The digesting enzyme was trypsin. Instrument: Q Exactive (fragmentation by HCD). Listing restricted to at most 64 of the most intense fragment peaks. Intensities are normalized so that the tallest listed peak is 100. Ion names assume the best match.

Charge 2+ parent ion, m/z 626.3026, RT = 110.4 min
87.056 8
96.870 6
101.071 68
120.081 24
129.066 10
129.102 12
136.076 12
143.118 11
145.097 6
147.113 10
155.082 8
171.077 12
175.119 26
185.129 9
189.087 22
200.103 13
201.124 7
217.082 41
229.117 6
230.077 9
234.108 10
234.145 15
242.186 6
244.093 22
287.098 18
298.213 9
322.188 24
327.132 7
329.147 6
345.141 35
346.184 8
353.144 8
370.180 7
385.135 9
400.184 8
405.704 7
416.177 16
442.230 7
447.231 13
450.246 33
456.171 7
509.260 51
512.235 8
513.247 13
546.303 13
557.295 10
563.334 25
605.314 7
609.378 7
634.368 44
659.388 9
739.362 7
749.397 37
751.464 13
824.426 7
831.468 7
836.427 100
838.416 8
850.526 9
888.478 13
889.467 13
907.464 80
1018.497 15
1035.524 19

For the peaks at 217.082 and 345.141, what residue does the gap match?
The residue mass of glutamine (Q) is 128.059, which matches the gap of 128.059.

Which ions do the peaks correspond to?
imm. Q 101.071, imm. F 120.081, y1 175.119, internal AL 185.129, a2 189.087, internal QA 200.103, b2 217.082, internal DQ 244.093, y2 322.188, b3-H2O 327.132, b3 345.141, b4 416.177, y3 450.246, y9-H2O^2 509.260, y4-NH3 546.303, y4 563.334, y5 634.368, y6 749.397, y7 836.427, y8 907.464, y9-NH3 1018.497, y9 1035.524

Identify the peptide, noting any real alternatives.
#1 TDQASDALQFR, 99%

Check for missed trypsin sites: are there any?
No.

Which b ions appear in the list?
b2, b3 and b4.

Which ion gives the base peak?
The peak at m/z 836.427 comes from y7, that is, the last 7 residues (SDALQFR), charge 1+.